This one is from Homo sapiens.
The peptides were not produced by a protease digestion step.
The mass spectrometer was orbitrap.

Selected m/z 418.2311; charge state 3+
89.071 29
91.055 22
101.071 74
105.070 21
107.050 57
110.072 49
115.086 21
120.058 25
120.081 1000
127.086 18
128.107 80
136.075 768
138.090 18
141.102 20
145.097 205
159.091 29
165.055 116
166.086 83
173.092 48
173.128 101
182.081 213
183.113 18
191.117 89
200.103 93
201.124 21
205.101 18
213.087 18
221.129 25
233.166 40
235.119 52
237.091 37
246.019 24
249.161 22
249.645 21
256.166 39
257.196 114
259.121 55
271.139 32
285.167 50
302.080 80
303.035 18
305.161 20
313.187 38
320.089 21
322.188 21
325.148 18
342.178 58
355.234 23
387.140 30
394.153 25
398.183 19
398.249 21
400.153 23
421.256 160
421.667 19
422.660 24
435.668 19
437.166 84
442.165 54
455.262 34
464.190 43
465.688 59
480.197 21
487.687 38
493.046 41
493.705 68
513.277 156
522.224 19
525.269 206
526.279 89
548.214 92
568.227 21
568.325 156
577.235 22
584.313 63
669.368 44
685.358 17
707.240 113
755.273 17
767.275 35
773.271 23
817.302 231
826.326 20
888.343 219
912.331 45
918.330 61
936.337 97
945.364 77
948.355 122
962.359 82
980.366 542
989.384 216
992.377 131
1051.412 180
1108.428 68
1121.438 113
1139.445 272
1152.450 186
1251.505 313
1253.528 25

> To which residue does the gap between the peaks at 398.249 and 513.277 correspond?
Measured gap 115.028 versus residue mass 115.027: a match to aspartate (D).

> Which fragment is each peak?
* 101.071 = immonium Q
* 120.081 = immonium F
* 166.086 = y1
* 191.117 = b3-NH3 2+
* 285.167 = b2
* 305.161 = y2-NH3
* 322.188 = y2
* 398.249 = b3
* 421.256 = y3
* 513.277 = b4
* 568.325 = y4
* 584.313 = b5
* 669.368 = y5
* 685.358 = b6

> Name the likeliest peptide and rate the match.
RQIDATFVRF (firm, 99%)